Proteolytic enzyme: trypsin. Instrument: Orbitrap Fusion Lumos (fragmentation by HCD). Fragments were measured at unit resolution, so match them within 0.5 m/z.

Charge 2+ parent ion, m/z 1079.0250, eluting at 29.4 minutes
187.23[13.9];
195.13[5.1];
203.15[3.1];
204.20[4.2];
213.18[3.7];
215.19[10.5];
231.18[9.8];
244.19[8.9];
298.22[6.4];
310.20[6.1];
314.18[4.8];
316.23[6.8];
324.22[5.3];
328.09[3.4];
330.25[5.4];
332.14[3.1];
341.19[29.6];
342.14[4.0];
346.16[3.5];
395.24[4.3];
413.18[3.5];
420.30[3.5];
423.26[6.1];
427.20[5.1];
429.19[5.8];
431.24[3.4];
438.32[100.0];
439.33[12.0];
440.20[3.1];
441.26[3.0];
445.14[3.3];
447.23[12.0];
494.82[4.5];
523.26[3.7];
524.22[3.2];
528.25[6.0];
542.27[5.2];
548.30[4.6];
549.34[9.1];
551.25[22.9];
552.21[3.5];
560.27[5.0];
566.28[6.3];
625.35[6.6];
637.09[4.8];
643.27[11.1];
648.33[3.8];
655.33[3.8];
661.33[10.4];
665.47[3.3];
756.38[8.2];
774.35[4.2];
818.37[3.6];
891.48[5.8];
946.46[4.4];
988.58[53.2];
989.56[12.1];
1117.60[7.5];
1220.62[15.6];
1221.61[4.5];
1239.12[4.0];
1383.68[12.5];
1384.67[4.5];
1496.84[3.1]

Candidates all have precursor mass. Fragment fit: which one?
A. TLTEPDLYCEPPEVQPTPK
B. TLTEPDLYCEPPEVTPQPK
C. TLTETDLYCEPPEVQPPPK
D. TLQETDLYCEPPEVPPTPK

Best fit: C
Matched fragment ions of the b and y series: 5 for A, 5 for B, 17 for C and 2 for D.

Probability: 99%
Annotation: 244.19 [y2] | 341.19 [y3] | 438.32 [y4] | 566.28 [y5] | 665.47 [y6] | 891.48 [y8] | 988.58 [y9] | 494.82 [y9^2] | 1117.60 [y10] | 1220.62 [y11] | 1383.68 [y12] | 1496.84 [y13] | 215.19 [b2] | 316.23 [b3] | 445.14 [b4] | 661.33 [b6] | 774.35 [b7] | 324.22 [y3-17] | 420.30 [y4-18] | 548.30 [y5-18] | 549.34 [y5-17] | 648.33 [y6-17] | 298.22 [b3-18] | 427.20 [b4-18] | 528.25 [b5-18] | 643.27 [b6-18] | 756.38 [b7-18] | 187.23 [a2] | 439.33 [y4 13C] | 989.56 [y9 13C] | 1221.61 [y11 13C] | 1384.67 [y12 13C]